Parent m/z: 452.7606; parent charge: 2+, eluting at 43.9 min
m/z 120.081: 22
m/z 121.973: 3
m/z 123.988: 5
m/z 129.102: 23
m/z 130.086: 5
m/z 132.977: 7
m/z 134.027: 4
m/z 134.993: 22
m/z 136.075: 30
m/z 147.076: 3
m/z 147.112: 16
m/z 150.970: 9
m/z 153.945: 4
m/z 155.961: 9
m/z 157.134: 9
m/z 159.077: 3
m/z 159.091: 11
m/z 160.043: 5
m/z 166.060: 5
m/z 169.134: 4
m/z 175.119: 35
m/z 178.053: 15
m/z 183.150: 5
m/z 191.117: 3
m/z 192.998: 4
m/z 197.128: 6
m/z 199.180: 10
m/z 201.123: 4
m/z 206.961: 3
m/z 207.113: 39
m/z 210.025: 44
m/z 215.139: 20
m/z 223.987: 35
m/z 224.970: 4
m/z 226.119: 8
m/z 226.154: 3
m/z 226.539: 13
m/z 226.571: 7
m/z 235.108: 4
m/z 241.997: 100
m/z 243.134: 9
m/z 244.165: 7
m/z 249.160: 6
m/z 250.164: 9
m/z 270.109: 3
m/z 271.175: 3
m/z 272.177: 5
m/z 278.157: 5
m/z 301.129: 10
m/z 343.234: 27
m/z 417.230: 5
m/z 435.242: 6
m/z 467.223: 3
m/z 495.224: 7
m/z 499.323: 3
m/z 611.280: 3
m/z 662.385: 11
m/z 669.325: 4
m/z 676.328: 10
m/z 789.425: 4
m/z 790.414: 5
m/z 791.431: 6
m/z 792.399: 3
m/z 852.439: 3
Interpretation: LEYGVPVK - 0.65 / another sequence or form - 0.35
Assignments:
m/z 120.081: 22 <?>
m/z 121.973: 3 <?>
m/z 123.988: 5 <?>
m/z 129.102: 23 <y1-H2O>
m/z 130.086: 5 <y1-NH3>
m/z 132.977: 7 <?>
m/z 134.027: 4 <?>
m/z 134.993: 22 <?>
m/z 136.075: 30 <imm Y>
m/z 147.076: 3 <?>
m/z 147.112: 16 <y1>
m/z 150.970: 9 <?>
m/z 153.945: 4 <?>
m/z 155.961: 9 <?>
m/z 157.134: 9 <?>
m/z 159.077: 3 <?>
m/z 159.091: 11 <?>
m/z 160.043: 5 <?>
m/z 166.060: 5 <?>
m/z 169.134: 4 <?>
m/z 175.119: 35 <?>
m/z 178.053: 15 <?>
m/z 183.150: 5 <?>
m/z 191.117: 3 <?>
m/z 192.998: 4 <?>
m/z 197.128: 6 <?>
m/z 199.180: 10 <?>
m/z 201.123: 4 <?>
m/z 206.961: 3 <?>
m/z 207.113: 39 <?>
m/z 210.025: 44 <?>
m/z 215.139: 20 <a2>
m/z 223.987: 35 <?>
m/z 224.970: 4 <?>
m/z 226.119: 8 <?>
m/z 226.154: 3 <?>
m/z 226.539: 13 <?>
m/z 226.571: 7 <?>
m/z 235.108: 4 <?>
m/z 241.997: 100 <?>
m/z 243.134: 9 <b2>
m/z 244.165: 7 <?>
m/z 249.160: 6 <?>
m/z 250.164: 9 <y5²⁺>
m/z 270.109: 3 <?>
m/z 271.175: 3 <?>
m/z 272.177: 5 <?>
m/z 278.157: 5 <?>
m/z 301.129: 10 <?>
m/z 343.234: 27 <y3>
m/z 417.230: 5 <?>
m/z 435.242: 6 <?>
m/z 467.223: 3 <?>
m/z 495.224: 7 <?>
m/z 499.323: 3 <y5>
m/z 611.280: 3 <?>
m/z 662.385: 11 <y6>
m/z 669.325: 4 <?>
m/z 676.328: 10 <?>
m/z 789.425: 4 <?>
m/z 790.414: 5 <?>
m/z 791.431: 6 <y7>
m/z 792.399: 3 <?>
m/z 852.439: 3 <?>

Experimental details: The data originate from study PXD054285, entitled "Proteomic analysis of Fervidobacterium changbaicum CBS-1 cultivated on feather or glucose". This sample is of Fervidobacterium changbaicum origin. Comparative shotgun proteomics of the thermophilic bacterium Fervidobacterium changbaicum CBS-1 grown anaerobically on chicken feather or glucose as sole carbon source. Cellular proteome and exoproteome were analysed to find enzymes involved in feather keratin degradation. Conditions of this sample: strain: CBS-1; genome: CP026721. The digest was prepared with trypsin. Instrument of acquisition: Orbitrap Exploris 480.